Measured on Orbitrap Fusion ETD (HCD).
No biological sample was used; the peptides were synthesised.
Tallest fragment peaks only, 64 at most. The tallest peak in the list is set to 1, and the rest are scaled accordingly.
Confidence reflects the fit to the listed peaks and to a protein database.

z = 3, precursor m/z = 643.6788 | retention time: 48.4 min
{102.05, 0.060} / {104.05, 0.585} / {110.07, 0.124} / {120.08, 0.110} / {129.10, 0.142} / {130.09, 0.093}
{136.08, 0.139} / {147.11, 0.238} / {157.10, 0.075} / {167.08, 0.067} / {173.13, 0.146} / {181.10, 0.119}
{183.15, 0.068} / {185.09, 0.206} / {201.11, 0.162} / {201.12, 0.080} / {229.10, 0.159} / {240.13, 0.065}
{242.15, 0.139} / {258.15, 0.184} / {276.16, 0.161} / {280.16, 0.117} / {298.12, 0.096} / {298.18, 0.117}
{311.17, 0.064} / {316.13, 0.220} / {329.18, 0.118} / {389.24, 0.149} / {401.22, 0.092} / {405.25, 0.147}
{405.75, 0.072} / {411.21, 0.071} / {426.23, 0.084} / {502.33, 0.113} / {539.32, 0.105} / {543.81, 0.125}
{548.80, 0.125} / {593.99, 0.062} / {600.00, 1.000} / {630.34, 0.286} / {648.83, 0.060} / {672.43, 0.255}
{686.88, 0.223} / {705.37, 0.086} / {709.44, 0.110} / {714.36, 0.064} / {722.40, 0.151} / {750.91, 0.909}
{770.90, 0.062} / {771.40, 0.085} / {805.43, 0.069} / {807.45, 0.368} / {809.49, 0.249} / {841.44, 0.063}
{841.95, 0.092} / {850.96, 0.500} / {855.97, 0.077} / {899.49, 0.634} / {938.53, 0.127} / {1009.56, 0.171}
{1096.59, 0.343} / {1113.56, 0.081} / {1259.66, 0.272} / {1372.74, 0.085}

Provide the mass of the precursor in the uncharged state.
Evaluating 3 × (m/z − 1.00728) gives 1928.015 Da.

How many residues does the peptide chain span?
Residue count: 18.

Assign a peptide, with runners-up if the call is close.
MPSLGALYSAEHGLLLEK - confident, 99%

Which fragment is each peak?
m/z 102.05: immonium E
m/z 104.05: immonium M
m/z 110.07: immonium H
m/z 129.10: y1-H2O+
m/z 130.09: y1-NH3+
m/z 136.08: immonium Y
m/z 147.11: y1+
m/z 157.10: internal-PS-CO
m/z 167.08: internal-PS-H2O
m/z 173.13: internal-SL-CO
m/z 185.09: internal-PS
m/z 201.11: a2+
m/z 201.12: internal-SL
m/z 229.10: b2+
m/z 242.15: internal-LGA
m/z 258.15: y2-H2O+
m/z 276.16: y2+
m/z 280.16: internal-PSL-H2O
m/z 298.12: b3-H2O+
m/z 298.18: internal-PSL
m/z 316.13: b3+
m/z 329.18: internal-SLGA
m/z 389.24: y3+
m/z 405.25: y7++
m/z 405.75: y7++ M+1
m/z 411.21: b4-H2O+
m/z 426.23: internal-PSLGA
m/z 502.33: y4+
m/z 539.32: internal-PSLGAL
m/z 548.80: y10++
m/z 600.00: y17+++
m/z 630.34: y11++
m/z 672.43: y6+
m/z 686.88: y12++
m/z 714.36: b14++
m/z 722.40: y13++
m/z 750.91: y14++
m/z 770.90: b15++
m/z 771.40: b15++ M+1
m/z 807.45: y15++
m/z 809.49: y7+
m/z 850.96: y16++
m/z 899.49: y17++
m/z 938.53: y8+
m/z 1009.56: y9+
m/z 1096.59: y10+
m/z 1259.66: y11+
m/z 1372.74: y12+